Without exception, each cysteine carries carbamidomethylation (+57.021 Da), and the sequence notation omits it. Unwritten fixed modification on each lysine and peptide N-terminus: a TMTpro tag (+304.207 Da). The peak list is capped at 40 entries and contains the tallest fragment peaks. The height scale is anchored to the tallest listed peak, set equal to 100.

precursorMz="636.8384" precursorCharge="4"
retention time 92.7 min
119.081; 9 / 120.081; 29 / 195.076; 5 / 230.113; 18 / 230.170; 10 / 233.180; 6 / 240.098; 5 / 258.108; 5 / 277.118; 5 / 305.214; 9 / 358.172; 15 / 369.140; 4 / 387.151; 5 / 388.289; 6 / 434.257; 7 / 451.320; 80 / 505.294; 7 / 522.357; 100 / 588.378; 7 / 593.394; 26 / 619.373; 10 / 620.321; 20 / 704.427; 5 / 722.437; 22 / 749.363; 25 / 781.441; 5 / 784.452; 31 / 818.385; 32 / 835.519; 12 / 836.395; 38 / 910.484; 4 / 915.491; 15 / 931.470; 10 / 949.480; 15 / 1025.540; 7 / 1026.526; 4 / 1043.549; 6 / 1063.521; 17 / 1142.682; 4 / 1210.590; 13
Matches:
  EADESLNFEEQILEAAK - 99%
Modifications: only the fixed ones | Monoisotopic mass: 2543.3252 Da | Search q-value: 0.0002 | Measured neutral mass: 2543.324 Da
Peak labels: 120.08 [immonium F], 230.11 [int EQ-CO], 240.10 [int EQ-H2O], 258.11 [int EQ], 277.12 [int FE], 305.21 [tag ion], 369.14 [int EEQ-H2O], 387.15 [int EEQ], 434.26 [b1], 451.32 [y1], 505.29 [b2], 522.36 [y2], 593.39 [y3], 620.32 [b3], 704.43 [y4-H2O], 722.44 [y4], 749.36 [b4], 818.39 [b5-H2O], 835.52 [y5], 836.40 [b5], 931.47 [b6-H2O], 949.48 [b6], 1063.52 [b7], 1210.59 [b8]

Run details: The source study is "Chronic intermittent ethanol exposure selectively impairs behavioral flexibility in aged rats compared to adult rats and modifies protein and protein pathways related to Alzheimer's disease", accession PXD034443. Species of origin: Rattus norvegicus. The sample: material: hippocampus; time: aged (70 weeks old at start); tmt mix: ethanol gavage and water gavage rats; fraction: 11. Cleaved with trypsin. Data were collected on Q Exactive HF.